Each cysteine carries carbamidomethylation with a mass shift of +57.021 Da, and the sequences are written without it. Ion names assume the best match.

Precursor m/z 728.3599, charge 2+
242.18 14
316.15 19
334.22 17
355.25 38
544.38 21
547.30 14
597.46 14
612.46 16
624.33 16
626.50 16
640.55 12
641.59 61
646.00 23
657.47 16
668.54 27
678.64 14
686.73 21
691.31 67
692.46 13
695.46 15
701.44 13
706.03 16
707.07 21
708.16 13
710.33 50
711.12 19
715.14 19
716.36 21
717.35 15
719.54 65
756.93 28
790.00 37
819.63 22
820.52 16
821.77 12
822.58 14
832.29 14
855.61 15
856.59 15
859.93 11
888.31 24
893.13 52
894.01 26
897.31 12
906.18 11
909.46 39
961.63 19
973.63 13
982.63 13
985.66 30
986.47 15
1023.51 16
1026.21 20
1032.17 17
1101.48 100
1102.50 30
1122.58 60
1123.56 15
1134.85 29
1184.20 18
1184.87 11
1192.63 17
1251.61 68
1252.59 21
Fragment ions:
m/z 242.18: b2
m/z 316.15: y2-H2O
m/z 334.22: y2
m/z 355.25: b3
m/z 547.30: y4
m/z 624.33: b6
m/z 717.35: y6
m/z 719.54: precursor-H2O(2+)
m/z 832.29: y7
m/z 909.46: b9
m/z 1023.51: b10
m/z 1101.48: y10
m/z 1102.50: y10+i
m/z 1122.58: b11
m/z 1123.56: b11+i
m/z 1251.61: b12
m/z 1252.59: b12+i
Interpretation: LQLPGDDGLNVEW
How sure: secure
Molecular formula: C65H98N16O22
Mass error: +0.7 ppm
Cleavages seen: 8 of 12
Neutral mass: 1454.705 Da
Residues the ladder does not order: L1-Q2, P4-D6, G8-L9

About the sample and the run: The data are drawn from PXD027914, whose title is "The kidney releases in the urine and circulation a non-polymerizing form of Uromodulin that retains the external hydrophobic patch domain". This sample is of Homo sapiens origin. The digesting enzyme was chymotrypsin. Fragmentation was carried out by CID. Fragments were measured at unit resolution, so match them within 0.5 m/z.